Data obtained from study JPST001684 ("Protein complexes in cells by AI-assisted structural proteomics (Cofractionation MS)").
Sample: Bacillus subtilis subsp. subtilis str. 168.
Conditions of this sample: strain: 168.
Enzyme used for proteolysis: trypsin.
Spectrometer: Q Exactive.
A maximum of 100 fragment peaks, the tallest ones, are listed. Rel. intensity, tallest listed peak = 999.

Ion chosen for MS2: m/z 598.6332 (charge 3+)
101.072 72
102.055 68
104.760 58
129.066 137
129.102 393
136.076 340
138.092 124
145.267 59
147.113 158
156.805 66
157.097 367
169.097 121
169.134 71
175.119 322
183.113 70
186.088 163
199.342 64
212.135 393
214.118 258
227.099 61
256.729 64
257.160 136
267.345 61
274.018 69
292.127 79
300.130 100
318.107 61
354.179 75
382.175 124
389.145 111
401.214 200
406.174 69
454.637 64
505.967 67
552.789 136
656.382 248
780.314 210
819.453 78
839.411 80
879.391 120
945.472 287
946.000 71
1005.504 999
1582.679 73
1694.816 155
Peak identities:
175.119	y1
401.214	y3
656.382	y5
1005.504	y8
552.789	y9(2+)
1694.816	y15
157.097	b2
214.118	b3
382.175	b5-NH3
129.102	a2
129.066	int(GA)
186.088	int(AN)
292.127	int(YQ)
300.130	int(GGAN)
406.174	int(NYQ)
101.072	Imm-Q
102.055	Imm-E
136.076	Imm-Y
Candidate peptides:
- VGGANYQVPVEVRPER + an aluminium ion in place of three protons (+23.958 Da) (site open)	90%
Source protein: Small ribosomal subunit protein uS7 (rpsG, P21469) | Location: 80-95